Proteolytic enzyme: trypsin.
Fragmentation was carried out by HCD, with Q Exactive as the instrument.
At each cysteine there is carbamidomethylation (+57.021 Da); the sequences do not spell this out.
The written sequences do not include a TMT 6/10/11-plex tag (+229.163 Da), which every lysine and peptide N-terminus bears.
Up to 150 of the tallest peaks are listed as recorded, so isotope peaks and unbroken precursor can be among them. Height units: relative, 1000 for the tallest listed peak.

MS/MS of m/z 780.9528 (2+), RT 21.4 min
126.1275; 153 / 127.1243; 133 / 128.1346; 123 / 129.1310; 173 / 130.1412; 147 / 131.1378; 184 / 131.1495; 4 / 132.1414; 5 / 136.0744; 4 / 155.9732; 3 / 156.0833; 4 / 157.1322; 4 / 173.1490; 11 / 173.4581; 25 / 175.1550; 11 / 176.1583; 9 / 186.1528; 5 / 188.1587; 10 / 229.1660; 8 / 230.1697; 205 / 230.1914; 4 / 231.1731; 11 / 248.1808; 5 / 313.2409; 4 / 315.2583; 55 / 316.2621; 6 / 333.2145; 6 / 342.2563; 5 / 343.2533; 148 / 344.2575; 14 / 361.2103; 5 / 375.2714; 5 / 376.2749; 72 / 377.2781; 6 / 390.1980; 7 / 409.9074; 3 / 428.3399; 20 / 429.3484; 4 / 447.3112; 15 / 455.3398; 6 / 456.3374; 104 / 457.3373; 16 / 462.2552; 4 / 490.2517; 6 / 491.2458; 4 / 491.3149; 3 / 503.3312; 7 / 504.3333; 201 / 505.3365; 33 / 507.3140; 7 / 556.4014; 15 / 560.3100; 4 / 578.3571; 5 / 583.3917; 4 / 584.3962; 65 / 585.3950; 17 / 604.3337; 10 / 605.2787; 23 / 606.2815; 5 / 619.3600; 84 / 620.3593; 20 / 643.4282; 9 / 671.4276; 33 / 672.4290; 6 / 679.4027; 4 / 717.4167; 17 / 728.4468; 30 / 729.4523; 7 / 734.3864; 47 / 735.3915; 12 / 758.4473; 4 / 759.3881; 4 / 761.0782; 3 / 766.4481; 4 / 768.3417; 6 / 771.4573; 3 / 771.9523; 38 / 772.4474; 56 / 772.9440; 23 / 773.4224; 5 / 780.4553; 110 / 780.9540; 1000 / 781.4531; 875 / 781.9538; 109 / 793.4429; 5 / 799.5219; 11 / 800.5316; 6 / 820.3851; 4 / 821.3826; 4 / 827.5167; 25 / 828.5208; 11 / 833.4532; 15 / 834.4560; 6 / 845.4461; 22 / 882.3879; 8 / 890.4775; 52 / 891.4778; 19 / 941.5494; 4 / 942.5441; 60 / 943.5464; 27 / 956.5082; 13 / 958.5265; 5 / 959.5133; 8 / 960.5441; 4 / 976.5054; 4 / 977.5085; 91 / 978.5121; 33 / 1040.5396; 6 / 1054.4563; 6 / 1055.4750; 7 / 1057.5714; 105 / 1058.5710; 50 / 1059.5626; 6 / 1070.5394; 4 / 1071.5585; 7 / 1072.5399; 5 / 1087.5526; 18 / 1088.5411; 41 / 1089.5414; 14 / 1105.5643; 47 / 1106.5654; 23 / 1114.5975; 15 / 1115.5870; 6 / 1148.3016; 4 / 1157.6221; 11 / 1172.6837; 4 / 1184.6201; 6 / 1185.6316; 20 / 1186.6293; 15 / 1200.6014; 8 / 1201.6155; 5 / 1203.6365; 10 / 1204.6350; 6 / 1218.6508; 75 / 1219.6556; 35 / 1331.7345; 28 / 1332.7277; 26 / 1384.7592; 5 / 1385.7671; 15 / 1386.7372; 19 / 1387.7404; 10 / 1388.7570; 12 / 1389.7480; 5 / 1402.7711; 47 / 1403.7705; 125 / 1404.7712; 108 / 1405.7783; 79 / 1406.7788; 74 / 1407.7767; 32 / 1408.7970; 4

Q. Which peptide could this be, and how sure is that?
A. LIQSGVDDGAK [secure]

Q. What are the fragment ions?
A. tag reporter = 126.1275, tag reporter = 127.1243, tag reporter = 128.1346, tag reporter = 129.1310, tag reporter = 130.1412, tag reporter = 131.1378, tag reporter = 131.1495, tag reporter M+1 = 132.1414, tag ion = 230.1697, tag ion M+1 = 231.1731, a1 = 315.2583, a1 M+1 = 316.2621, b1 = 343.2533, b1 M+1 = 344.2575, y1 = 376.2749, y1 M+1 = 377.2781, a2 = 428.3399, y2 = 447.3112, b2 = 456.3374, b2 M+1 = 457.3373, y3 = 504.3333, y3 M+1 = 505.3365, a3 = 556.4014, b3 = 584.3962, b3 M+1 = 585.3950, y4 = 619.3600, y4 M+1 = 620.3593, a4 = 643.4282, b4 = 671.4276, b4 M+1 = 672.4290, b5 = 728.4468, b5 M+1 = 729.4523, y5 = 734.3864, y5 M+1 = 735.3915, parent-H2O++ = 771.9523, parent-H2O++ M+1 = 772.4474, parent-H2O++ M+2 = 772.9440, parent++ = 780.9540, parent++ M+1 = 781.4531, parent++ M+2 = 781.9538, a6 = 799.5219, a6 M+1 = 800.5316, b6 = 827.5167, b6 M+1 = 828.5208, y6 = 833.4532, y6 M+1 = 834.4560, y7 = 890.4775, y7 M+1 = 891.4778, b7 = 942.5441, b7 M+1 = 943.5464, y8 = 977.5085, y8 M+1 = 978.5121, b8-NH3 = 1040.5396, b8 = 1057.5714, b8 M+1 = 1058.5710, y9-H2O = 1087.5526, y9-NH3 = 1088.5411, y9-NH3 M+1 = 1089.5414, y9 = 1105.5643, y9 M+1 = 1106.5654, b9 = 1114.5975, b10 = 1185.6316, b10 M+1 = 1186.6293, y10 = 1218.6508, y10 M+1 = 1219.6556

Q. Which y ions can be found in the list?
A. y1, y2, y3, y4, y5, y6, y7, y8, y9 and y10.

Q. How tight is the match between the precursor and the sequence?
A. theoretical_mz=780.9535; error=-0.9 ppm.

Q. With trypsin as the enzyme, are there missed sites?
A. It has none.

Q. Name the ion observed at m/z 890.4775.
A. The peak at m/z 890.4775 belongs to y7, i.e. the last 7 residues (GVDDGAK), charge 1+.